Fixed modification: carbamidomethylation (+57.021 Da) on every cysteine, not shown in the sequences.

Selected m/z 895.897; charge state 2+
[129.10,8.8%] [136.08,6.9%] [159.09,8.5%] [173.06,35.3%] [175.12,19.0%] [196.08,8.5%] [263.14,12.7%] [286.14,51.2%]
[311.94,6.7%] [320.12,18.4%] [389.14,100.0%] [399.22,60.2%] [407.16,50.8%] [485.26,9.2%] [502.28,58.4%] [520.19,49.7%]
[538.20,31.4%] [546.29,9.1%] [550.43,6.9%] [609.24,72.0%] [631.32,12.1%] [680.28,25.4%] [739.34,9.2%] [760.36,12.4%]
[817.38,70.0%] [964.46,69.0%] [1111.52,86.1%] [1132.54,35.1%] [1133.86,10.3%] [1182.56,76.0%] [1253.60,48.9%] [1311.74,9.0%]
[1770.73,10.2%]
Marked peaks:
  175.12 y1+ +R
  502.28 y4+ +PVM
  631.32 y5+ +E
  760.36 y6+ +E
  817.38 y7+ +G
  964.46 y8+ +F
  1111.52 y9+ +F
  1182.56 y10+ +A
  1253.60 y11+ +A
  173.06 b1+ +[Carbamyl]-E
  320.12 b2+ +F
  407.16 b3+ +S
  538.20 b4+ +M
  609.24 b5+ +A
  680.28 b6+ +A
  485.26 y4-NH3+
  389.14 b3-H2O+
  520.19 b4-H2O+
Peptide: [Carbamyl]-EFSMAAFFGEEPVMR
Conf.: good
Not ruled out: nothing close
Modified residues: carbamylation on the N-terminus | Calculated monoisotopic mass: 1789.7804 Da | Bonds covered: 12 of 14 | Stretches of unproven order: P12-M14

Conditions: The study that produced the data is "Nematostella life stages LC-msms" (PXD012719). Organism of origin: Nematostella vectensis. enzyme=trypsin. Tandem mass spectra were obtained on Q Exactive. Where isotope peaks gave a fragment's charge, it was converted to its singly charged m/z.